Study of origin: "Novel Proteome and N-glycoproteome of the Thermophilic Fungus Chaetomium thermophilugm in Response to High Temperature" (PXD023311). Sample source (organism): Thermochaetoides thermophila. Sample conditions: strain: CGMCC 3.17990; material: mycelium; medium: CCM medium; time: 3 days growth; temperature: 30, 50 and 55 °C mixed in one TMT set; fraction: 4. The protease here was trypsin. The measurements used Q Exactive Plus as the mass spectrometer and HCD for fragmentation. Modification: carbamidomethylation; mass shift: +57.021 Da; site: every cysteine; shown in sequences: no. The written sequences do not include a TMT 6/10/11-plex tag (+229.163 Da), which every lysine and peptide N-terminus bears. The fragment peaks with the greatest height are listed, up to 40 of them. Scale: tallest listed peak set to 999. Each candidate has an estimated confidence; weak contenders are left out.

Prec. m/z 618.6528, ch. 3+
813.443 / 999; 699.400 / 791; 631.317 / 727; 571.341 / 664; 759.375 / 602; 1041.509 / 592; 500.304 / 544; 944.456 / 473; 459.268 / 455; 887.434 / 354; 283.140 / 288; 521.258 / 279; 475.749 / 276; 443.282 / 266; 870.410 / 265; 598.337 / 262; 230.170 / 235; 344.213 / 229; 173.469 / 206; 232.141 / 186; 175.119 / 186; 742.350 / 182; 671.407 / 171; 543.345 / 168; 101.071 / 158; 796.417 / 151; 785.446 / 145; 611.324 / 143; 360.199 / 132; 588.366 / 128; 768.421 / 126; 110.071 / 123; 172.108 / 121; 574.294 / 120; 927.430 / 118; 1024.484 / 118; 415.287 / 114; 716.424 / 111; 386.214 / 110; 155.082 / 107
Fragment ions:
813.443 b6
699.400 b5
631.317 y6
571.341 b4
759.375 y7
1041.509 y10
500.304 b3
944.456 y9
459.268 y4
887.434 y8
283.140 int(PGQ)
521.258 y10++
443.282 b2
870.410 y8-NH3
230.170 whole tag
344.213 b1
232.141 y2
175.119 y1
742.350 y7-NH3
671.407 a5
543.345 a4
101.071 Q immonium
796.417 b6-NH3
785.446 a6
360.199 y3
574.294 y5
927.430 y9-NH3
1024.484 y10-NH3
415.287 a2
155.082 int(PG)
First choice: NVGAQNPGQQGDVQGR 0.99
Modifications: only the fixed ones; Chemical formula: C72[13C]4H125N26[15N]O27; Explained intensity: 86%; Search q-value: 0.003; Termini: one end was not made by the enzyme